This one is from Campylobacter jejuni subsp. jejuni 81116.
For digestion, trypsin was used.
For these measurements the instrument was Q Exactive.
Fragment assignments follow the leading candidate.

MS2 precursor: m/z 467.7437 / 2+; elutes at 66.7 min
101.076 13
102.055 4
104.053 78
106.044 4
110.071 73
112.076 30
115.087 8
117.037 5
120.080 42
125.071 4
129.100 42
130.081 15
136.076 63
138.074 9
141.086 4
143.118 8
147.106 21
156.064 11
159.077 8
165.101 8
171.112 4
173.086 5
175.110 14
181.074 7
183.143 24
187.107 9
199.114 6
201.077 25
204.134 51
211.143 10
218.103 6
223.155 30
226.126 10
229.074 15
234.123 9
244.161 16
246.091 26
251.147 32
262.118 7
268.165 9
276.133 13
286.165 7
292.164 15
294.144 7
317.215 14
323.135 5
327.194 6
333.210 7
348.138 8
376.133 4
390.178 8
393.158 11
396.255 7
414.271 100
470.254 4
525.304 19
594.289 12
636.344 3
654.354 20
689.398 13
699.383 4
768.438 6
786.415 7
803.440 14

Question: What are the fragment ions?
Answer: {"y2": 204.134, "y3": 317.215, "y4": 414.271, "y6": 689.398, "y7": 803.440, "b2": 246.091, "b3": 393.158, "y2-NH3": 187.107, "y5-NH3": 525.304, "y7-NH3": 786.415, "b3-NH3": 376.133, "int(PLG)": 268.165, "int(NFQ)": 390.178, "imm(M)": 104.053, "imm(F)": 120.080}

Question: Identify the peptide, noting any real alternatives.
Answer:
1) MNFQPLGK | firm, 99%

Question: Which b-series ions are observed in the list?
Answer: b2 and b3.

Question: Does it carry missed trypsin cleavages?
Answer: There are none.

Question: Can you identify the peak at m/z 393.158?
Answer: Peak m/z 393.158 -> b3: the first 3 residues (MNF), charge 1+.

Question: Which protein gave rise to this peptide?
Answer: Co-chaperonin GroES (groES, A8FMS5), residues 1 to 8.